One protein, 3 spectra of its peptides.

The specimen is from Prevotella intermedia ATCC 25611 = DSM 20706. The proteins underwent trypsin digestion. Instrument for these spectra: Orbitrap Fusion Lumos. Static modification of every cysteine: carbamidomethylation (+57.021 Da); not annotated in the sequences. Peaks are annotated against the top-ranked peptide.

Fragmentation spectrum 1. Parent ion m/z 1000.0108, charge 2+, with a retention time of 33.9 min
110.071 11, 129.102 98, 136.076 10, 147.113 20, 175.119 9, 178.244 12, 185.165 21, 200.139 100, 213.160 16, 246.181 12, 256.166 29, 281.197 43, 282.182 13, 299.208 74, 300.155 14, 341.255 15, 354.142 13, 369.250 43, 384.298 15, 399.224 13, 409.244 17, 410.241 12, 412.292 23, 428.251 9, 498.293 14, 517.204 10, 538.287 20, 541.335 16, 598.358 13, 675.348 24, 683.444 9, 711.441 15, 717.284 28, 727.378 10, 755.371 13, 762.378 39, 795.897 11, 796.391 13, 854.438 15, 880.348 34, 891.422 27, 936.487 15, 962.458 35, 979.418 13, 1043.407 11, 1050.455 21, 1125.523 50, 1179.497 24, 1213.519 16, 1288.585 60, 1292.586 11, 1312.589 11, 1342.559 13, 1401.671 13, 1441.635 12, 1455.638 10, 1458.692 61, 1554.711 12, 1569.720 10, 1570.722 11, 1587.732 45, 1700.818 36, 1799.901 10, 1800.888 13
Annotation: b2+ 200.139; y1-H2O+ 129.102; b3+ 299.208; y12+ 1458.692; y10+ 1288.585; y9+ 1125.523; y13+ 1587.732; b3-H2O+ 281.197; y6+ 762.378; y14+ 1700.818; y8+ 962.458; y7+ 891.422; y5+ 675.348; b4+ 412.292; internal VI-CO 185.165; y1+ 147.113; y4+ 538.287; y3+ 409.244; internal VI 213.160; b5+ 541.335; internal KVI 341.255; a4+ 384.298; b7+ 711.441; internal IEG 300.155; y11+ 1401.671; b6+ 598.358; b3-NH3+ 282.182; internal ESH 354.142; internal VIEG 399.224; y2+ 246.181; Imm-H 110.071; b14++ 795.897; y13-H2O+ isotope 1570.722; Imm-Y 136.076; internal SHEY 517.204; y13-H2O+ 1569.720; y15+ 1799.901; a7+ 683.444
Plausible peptides: {"AKVIEGLYYAESHEYVK": 0.99}

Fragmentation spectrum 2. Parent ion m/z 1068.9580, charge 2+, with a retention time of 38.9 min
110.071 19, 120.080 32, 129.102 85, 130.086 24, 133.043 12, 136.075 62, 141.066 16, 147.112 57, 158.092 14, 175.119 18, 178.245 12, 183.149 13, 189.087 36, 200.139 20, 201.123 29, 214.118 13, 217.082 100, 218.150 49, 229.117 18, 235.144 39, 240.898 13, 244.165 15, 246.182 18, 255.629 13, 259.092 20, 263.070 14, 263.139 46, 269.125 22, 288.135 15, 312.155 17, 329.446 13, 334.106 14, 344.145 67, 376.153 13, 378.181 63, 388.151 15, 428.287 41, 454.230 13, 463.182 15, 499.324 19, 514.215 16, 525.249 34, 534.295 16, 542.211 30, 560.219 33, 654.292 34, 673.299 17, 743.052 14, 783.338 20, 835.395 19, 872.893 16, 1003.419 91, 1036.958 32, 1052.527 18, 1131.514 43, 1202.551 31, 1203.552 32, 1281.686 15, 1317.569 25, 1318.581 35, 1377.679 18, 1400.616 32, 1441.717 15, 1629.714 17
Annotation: b2+ 217.082; y8+ 1003.419; y1-H2O+ 129.102; internal LDD 344.145; y3+ 378.181; Imm-Y 136.075; y1+ 147.112; y2+ 218.150; y9+ 1131.514; a2+ 189.087; y11+ isotope 1318.581; y4+ 525.249; y5+ 654.292; b5+ 560.219; y12-CH4SO+ 1400.616; y10+ isotope 1203.552; precursor-CH4SO++ 1036.958; Imm-F 120.080; y10+ 1202.551; b5-H2O+ 542.211; y2-NH3+ 201.123; y11+ 1317.569; y1-NH3+ 130.086; y2-H2O+ 200.139; internal EE 259.092; y6+ 783.338; internal LD 229.117; b6+ 673.299; b3-H2O+ 312.155; internal M[Oxidation]DA 334.106; internal M[Oxidation]D 263.070; internal DLM[Oxidation] 376.153; Imm-C(cam) 133.043
Plausible peptides: {"SELDDLM[Oxidation]DAKGYEEFCAK": 0.99}

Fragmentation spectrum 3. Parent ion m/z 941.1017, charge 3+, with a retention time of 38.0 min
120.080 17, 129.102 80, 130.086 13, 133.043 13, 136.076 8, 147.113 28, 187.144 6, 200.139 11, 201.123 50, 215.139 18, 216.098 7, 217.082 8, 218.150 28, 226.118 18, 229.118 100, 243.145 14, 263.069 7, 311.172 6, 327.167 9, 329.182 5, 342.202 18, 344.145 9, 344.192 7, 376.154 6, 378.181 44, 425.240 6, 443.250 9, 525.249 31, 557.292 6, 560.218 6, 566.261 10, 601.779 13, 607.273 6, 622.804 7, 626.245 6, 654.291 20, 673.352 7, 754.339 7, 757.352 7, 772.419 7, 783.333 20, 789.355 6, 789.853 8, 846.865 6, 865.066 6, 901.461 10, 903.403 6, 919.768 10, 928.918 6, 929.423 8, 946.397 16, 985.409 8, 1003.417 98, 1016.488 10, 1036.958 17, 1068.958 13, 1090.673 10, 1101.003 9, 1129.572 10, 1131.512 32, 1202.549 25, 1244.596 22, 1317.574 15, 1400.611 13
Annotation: b2+ 229.118; y8+ 1003.417; y1-H2O+ 129.102; a2+ 201.123; y3+ 378.181; y9+ 1131.512; y4+ 525.249; y1+ 147.113; y2+ 218.150; y10+ 1202.549; b11+ 1244.596; y6+ 783.333; y5+ 654.291; internal LT 215.139; b3+ 342.202; Imm-F 120.080; y18-CH4SO++ 1036.958; y7+ 946.397; y11+ 1317.574; internal NK 243.145; y10++ 601.779; y18++ 1068.958; Imm-C(cam) 133.043; y1-NH3+ 130.086; y12-CH4SO+ 1400.611; y2-H2O+ 200.139; b8+ 901.461; y9++ 566.261; precursor-CH4SO+++ 919.768; b10+ 1129.572; internal LDD 344.145; b4+ 443.250; y8-H2O+ 985.409; Imm-Y 136.076; y13++ isotope 789.853; internal SE 217.082; y13-CH4SO++ 757.352; b11++ 622.804; internal TN 216.098; internal TNK 344.192; b7+ 772.419; internal M[Oxidation]D 263.069; y14++ 846.865; y13++ 789.355; internal LTN-H2O 311.172; internal LT-CO 187.144; b5+ 557.292; y22+++ 865.066; b4-H2O+ 425.240; internal DLM[Oxidation] 376.154; internal LTN 329.182
Plausible peptides: {"VELTNKSELDDLM[Oxidation]DAKGYEEFCAK": 0.98}

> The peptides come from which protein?
Glycine cleavage system H protein (gcvH, A0A0H5B6Z5).

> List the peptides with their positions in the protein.
AKVIEGLYYAESHEYVK (2-18), VELTNKSELDDLMDAKGYEEFCAK (103-126), SELDDLMDAKGYEEFCAK (109-126).

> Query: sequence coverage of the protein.
41 out of 126 residues (33%).